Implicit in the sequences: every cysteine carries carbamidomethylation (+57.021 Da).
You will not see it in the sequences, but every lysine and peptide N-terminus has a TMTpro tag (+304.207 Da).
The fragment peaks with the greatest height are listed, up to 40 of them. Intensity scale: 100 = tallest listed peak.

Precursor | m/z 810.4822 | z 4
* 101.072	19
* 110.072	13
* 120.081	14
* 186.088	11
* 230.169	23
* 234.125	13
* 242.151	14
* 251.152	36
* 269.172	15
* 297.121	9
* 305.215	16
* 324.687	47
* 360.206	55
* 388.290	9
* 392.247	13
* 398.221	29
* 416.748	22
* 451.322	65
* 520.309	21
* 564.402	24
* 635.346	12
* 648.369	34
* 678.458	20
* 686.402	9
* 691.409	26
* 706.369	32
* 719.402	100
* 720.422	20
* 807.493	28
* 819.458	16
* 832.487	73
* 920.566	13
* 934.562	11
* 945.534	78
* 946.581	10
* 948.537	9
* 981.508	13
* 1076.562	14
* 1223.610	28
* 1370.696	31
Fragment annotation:
451.322	y1 +K
564.402	y2 +L
678.458	y3 +N
807.493	y4 +E
920.566	y5 +I
934.562	y11^2
392.247	b1 +S
520.309	b2 +Q
648.369	b3 +Q
719.402	b4 +A
832.487	b5 +L
691.409	a4
101.072	imm. Q
305.215	cleaved tag
First choice: SQQALLQGQLAEKDSLIENLK (very strong)
PTMs: only the fixed ones
Calculated mass: 3237.8754 Da
Intensity explained: 44%
Cleavages seen: 11 of 20
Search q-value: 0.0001
Organism: Mus musculus

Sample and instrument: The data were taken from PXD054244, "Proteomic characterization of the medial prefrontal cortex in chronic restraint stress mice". Material from Mus musculus was analysed. Sample details: material: medial prefrontal cortex. enzyme=trypsin. These spectra were measured on Orbitrap Fusion Lumos.